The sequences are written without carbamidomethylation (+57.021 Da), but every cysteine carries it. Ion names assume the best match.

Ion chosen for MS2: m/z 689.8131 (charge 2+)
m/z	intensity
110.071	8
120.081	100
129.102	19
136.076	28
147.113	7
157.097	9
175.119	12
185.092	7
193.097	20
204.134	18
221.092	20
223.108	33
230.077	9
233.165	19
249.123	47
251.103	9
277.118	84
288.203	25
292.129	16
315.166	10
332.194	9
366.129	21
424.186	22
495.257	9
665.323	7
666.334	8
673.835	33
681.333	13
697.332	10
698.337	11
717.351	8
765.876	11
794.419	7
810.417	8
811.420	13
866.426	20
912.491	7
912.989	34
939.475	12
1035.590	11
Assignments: y1 147.113, y8 866.426, b2 251.103, b3 366.129, y1-H2O 129.102, a2 223.108, Imm-F 120.081, Imm-Y 136.076
Peptide candidates:
  SYDFPFGMGMVK (prob. 90%)
Mods: none
Elemental formula: C64H91N13O17S2
Precursor mass error: +1.4 ppm
Matched intensity: 31%
Cleavages seen: 4 of 11
Protein: Solute carrier family 23 member 1 (Slc23a1, Q9Z2J0)
Protein's organism: Mus musculus
Precursor neutral mass: 1377.612 Da
Apparently also in the isolation window: FEFIPSPGNHFIWYQGK (3+, m/z 689.68): y2 204.134, b2 277.118, y3 332.194, b3 424.186, y4 495.257, y5 681.333, y6 794.419

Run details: The sample derives from Mus musculus. Conditions of this sample: genotype: wild type; material: kidney; extract: integral membrane fraction (carbonate-extracted); time: adult. Digestion enzyme: trypsin.